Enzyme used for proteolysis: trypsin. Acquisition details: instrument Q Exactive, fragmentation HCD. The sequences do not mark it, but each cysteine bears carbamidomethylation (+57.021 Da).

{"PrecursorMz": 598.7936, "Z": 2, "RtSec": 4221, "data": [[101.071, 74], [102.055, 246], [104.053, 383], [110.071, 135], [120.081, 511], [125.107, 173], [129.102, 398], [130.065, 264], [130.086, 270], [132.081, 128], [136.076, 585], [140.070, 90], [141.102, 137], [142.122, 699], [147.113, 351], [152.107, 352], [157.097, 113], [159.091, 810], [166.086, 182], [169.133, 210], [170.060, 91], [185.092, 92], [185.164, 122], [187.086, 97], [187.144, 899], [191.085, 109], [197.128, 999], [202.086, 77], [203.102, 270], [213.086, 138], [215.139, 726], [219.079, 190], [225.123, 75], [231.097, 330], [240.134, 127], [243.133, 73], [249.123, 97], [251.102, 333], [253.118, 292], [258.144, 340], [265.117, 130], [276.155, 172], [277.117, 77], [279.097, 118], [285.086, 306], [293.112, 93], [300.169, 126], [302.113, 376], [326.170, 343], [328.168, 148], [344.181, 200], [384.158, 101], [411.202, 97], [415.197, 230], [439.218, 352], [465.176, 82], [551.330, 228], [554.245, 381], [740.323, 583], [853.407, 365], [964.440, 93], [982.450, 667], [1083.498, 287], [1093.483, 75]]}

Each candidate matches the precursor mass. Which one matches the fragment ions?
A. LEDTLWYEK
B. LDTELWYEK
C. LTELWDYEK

C, which is LTELWDYEK. Looking at matched b and y ions, we get 5 for A, 4 for B and 10 for C.

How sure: 99%
Marked peaks: 147.11 -> y1+, 276.16 -> y2+, 439.22 -> y3+, 554.25 -> y4+, 740.32 -> y5+, 853.41 -> y6+, 982.45 -> y7+, 1083.50 -> y8+, 215.14 -> b2+, 344.18 -> b3+, 129.10 -> y1-H2O+, 130.09 -> y1-NH3+, 258.14 -> y2-H2O+, 964.44 -> y7-H2O+, 197.13 -> b2-H2O+, 326.17 -> b3-H2O+, 187.14 -> a2+, 203.10 -> internal TE-CO, 213.09 -> internal TE-H2O, 225.12 -> internal EL-H2O, 231.10 -> internal TE, 243.13 -> internal EL, 251.10 -> internal DY-CO, 265.12 -> internal YE-CO, 279.10 -> internal DY, 293.11 -> internal YE, 300.17 -> internal LW, 302.11 -> internal WD, 415.20 -> internal LWD, 465.18 -> internal WDY, 102.06 -> immonium E, 136.08 -> immonium Y, 159.09 -> immonium W